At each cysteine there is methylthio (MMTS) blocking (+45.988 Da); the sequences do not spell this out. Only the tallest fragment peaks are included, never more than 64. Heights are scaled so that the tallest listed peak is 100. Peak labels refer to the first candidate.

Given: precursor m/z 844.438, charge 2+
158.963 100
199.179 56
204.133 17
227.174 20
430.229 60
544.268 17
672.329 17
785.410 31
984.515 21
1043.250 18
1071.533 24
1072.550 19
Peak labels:
204.13,y2
430.23,y4
544.27,y5
672.33,y6
785.41,y7
984.52,y9
1071.53,y10
227.17,b2
199.18,a2
Sequence: LIENFSAQLQNPEGK (very high)
Molecular formula: C74H118N20O25
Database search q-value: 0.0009
Protein: Ribonucleoside-diphosphate reductase small chain 2 (RNR4, P49723)
Position in protein: 100-114
Termini: one end was not made by the enzyme
Order not fixed by the main ion series: E3-F5, A7-Q8, P12-E13, G14-K15

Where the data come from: Material from Saccharomyces cerevisiae was analysed. The proteins underwent trypsin digestion. The measurements were made on Q Exactive.